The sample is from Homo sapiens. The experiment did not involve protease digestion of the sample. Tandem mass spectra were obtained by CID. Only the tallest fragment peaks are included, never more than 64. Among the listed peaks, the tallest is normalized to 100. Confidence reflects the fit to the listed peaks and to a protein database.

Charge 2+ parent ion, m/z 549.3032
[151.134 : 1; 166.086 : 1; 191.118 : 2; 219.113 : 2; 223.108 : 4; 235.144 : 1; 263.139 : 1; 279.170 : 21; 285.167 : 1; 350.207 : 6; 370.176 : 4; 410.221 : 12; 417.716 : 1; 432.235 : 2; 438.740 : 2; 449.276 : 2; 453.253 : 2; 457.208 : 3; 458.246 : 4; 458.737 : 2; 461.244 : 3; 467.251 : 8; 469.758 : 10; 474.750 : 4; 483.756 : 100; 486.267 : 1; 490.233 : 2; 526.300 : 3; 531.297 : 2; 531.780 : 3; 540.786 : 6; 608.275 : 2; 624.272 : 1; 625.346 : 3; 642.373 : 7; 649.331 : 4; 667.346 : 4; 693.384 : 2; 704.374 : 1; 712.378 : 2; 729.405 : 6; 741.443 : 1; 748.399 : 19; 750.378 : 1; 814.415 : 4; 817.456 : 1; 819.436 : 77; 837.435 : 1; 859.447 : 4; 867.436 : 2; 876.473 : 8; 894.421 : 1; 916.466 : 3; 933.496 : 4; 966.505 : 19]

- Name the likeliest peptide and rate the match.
  RLTDYVAFL (prob. 0.99)

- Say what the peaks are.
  [(191.118, "internal AF-CO"), (219.113, "internal AF"), (235.144, "internal YV-CO"), (263.139, "internal YV"), (279.170, "y2"), (350.207, "y3"), (410.221, "b7++"), (449.276, "y4"), (474.750, "b8-H2O++"), (483.756, "b8++"), (486.267, "b4"), (540.786, "precursor-NH3++"), (649.331, "b5"), (748.399, "b6"), (819.436, "b7"), (966.505, "b8")]
Apparently also in the isolation window: QRFPLSFGF (2+, m/z 549.79): y1 166.086, y2 223.108, b2 285.167, y3 370.176, b3 432.235, y4 457.208, b5 642.373, y6 667.346, b6 729.405, y7 814.415, b7 876.473, b8 933.496